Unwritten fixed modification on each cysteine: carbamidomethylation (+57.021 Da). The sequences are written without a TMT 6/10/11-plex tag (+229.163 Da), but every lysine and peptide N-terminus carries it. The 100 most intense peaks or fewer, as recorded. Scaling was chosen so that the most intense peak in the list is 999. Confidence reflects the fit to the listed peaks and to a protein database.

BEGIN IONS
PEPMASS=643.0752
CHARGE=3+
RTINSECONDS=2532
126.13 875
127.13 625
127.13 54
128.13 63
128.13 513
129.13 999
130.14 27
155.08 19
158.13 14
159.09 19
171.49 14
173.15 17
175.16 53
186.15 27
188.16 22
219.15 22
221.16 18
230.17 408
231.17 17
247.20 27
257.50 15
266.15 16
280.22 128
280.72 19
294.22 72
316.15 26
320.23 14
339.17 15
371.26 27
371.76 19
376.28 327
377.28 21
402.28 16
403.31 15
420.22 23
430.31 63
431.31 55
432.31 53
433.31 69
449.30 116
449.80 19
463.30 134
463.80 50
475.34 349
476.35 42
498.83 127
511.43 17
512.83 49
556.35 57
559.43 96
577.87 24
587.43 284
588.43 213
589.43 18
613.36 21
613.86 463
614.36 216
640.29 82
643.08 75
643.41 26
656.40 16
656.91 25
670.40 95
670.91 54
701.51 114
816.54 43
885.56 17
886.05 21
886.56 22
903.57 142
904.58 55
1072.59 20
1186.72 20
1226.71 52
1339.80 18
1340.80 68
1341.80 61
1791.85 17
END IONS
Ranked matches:
1) KPGPSVSDLIVK (confidence 99%)
Mods: only the fixed ones; Chemical formula: C80[13C]12H158N17[15N]3O23; Theoretical neutral mass: 1926.2122 Da; Error: -4.4 ppm; Share of listed intensity explained: 85%; Neutral mass: 1926.204 Da; Stretches of unproven order: P2-G3, P4-S5
Ion assignments: 129.13 (tag reporter), 126.13 (tag reporter), 127.13 (tag reporter), 128.13 (tag reporter), 613.86 (b8++), 230.17 (whole tag), 475.34 (y2+), 376.28 (y1+), 587.43 (b1+), 614.36 (b8++ M+1), 588.43 (b1+ M+1), 903.57 (y6+), 463.30 (b5++), 701.51 (y4+), 559.43 (a1+), 670.40 (b9++), 643.08 (p+++), 294.22 (b1++), 1340.80 (y11+), 128.13 (tag reporter), 1341.80 (y11+ M+1), 556.35 (b7++), 904.58 (y6+ M+1), 127.13 (tag reporter), 670.91 (b9++ M+1), 1226.71 (b8+), 463.80 (b5++ M+1), 512.83 (b6++), 816.54 (y5+), 476.35 (y2+ M+1), 130.14 (tag reporter), 371.26 (b3++), 643.41 (p+++ M+1), 316.15 (internal-SDL), 377.28 (y1+ M+1), 1186.72 (y9+), 155.08 (internal-PG), 371.76 (b3++ M+1), 1339.80 (b9+), 589.43 (b1+ M+2), 231.17 (whole tag M+1), 885.56 (y6-H2O+), 339.17 (internal-PGPS)

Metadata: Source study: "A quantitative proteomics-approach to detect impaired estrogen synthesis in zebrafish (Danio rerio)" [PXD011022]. The sample originates from Danio rerio. The sample: material: liver; time: 21 days exposure. Digestion of the proteins employed trypsin. Instrument of acquisition: Q Exactive.